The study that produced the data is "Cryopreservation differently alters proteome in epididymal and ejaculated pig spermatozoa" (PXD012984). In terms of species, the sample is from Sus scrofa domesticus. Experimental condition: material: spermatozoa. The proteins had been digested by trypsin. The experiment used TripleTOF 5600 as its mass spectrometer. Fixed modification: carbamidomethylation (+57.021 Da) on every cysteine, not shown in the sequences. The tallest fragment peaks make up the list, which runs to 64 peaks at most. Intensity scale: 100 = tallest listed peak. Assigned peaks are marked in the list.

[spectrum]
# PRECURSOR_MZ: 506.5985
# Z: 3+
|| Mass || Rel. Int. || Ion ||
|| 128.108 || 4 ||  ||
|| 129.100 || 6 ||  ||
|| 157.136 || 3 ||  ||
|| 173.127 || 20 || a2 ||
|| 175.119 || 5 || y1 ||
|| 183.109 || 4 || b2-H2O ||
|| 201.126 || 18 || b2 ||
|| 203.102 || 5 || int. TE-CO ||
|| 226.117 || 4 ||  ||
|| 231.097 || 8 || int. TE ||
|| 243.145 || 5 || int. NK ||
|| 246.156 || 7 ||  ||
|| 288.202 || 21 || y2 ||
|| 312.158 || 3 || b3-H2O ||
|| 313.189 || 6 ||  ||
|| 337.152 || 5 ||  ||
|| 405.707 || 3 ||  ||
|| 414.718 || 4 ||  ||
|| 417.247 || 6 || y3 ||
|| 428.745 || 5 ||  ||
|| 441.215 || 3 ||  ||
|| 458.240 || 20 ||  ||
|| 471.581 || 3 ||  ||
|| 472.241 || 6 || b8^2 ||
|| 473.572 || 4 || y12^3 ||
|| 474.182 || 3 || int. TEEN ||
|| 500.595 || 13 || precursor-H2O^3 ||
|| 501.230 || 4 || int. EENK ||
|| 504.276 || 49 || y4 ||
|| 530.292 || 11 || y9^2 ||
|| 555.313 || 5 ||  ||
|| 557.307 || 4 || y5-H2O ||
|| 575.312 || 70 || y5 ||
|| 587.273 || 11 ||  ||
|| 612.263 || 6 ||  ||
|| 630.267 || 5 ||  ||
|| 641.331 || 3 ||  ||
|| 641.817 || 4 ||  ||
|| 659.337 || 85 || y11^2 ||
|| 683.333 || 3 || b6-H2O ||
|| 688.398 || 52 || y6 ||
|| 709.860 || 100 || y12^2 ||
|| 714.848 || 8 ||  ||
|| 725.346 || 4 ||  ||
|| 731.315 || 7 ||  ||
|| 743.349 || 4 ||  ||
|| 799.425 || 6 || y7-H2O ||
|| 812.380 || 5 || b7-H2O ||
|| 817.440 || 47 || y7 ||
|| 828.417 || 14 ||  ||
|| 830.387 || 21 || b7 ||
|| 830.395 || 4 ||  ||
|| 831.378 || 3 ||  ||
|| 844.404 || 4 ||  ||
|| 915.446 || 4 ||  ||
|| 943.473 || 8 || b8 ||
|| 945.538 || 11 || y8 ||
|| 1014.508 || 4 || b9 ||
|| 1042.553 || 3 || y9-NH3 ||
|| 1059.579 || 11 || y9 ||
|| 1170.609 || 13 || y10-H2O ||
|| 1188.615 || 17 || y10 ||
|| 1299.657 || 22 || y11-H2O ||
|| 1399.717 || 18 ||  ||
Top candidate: VTEENKELASELR
Confidence: confident
PTMs: none
Monoisotopic mass: 1516.7733 Da
Mass error: +0.2 ppm
Share of listed intensity explained: 79%
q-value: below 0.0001
Observed mass: 1516.774 Da
Order not shown by the fragments: none